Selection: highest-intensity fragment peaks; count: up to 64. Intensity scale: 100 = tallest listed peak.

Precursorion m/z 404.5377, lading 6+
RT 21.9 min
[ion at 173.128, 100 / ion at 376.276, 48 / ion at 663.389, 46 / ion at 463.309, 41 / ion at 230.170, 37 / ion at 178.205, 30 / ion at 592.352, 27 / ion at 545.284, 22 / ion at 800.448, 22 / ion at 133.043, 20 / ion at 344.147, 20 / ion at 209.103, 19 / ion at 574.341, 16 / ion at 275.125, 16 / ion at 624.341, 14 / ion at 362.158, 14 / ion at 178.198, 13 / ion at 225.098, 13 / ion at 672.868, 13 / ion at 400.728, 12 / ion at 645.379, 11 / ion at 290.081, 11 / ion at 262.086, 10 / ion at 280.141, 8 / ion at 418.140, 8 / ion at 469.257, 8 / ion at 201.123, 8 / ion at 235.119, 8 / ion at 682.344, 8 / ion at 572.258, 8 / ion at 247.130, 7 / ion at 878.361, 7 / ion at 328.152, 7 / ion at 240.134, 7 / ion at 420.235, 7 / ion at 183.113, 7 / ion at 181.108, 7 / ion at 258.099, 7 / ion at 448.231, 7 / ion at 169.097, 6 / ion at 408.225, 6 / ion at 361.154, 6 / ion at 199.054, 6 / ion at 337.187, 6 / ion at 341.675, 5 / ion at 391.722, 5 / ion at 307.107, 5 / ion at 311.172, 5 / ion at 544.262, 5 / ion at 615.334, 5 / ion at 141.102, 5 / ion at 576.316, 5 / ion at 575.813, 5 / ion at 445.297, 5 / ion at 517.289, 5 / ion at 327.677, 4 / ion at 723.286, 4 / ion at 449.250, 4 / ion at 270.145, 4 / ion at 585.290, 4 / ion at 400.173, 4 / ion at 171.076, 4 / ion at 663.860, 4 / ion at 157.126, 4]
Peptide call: SIC[Carbamidomethyl]EQVSHHPPAAAHHAESK[TMT6plex]
Posterior probability: 0.99
Modified residues: carbamidomethylation on C3 and a TMT 6/10/11-plex tag on K20
Elemental formula: C100[13C]4H161N32[15N]O32S
Theoretical neutral mass: 2421.1811 Da
Precursor error: +0.6 ppm
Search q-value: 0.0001
From protein: Oxysterol-binding protein 1 (Osbp, Q3B7Z2)
Location: 513-532
Organism: Mus musculus
Observed mass: 2421.183 Da
Fragment ions: 133.04 -> immonium C(cam) | 141.10 -> internal PA-CO | 169.10 -> internal PA | 173.13 -> a2 | 181.11 -> internal AH-CO | 183.11 -> b2-H2O | 201.12 -> b2 | 209.10 -> internal AH | 225.10 -> internal SH | 230.17 -> cleaved tag | 235.12 -> internal HP | 240.13 -> internal PAA | 247.13 -> internal HH-CO | 262.09 -> internal C[Carbamidomethyl]E-CO | 275.13 -> internal HH | 280.14 -> internal AAH | 290.08 -> internal C[Carbamidomethyl]E | 311.17 -> internal PAAA | 337.19 -> internal PPAA | 344.15 -> internal SHH-H2O | 361.15 -> b3 | 362.16 -> internal SHH | 376.28 -> y1 | 391.72 -> y5-H2O++ | 400.73 -> y5++ | 408.23 -> internal PPAAA | 418.14 -> internal C[Carbamidomethyl]EQ | 445.30 -> y2-H2O | 448.23 -> internal PAAAH | 463.31 -> y2 | 469.26 -> y6++ | 545.28 -> internal PPAAAH | 574.34 -> y3-H2O | 575.81 -> y9++ | 576.32 -> y9++ 13C | 585.29 -> internal PAAAHH | 592.35 -> y3 | 615.33 -> y10-H2O++ | 624.34 -> y10++ | 645.38 -> y4-H2O | 663.39 -> y4 | 663.86 -> y11-H2O++ | 672.87 -> y11++ | 800.45 -> y5

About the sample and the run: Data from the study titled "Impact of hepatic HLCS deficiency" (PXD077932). The sample originates from Mus musculus. Digest: trypsin. Spectra from Orbitrap Fusion Lumos, fragmentation method HCD.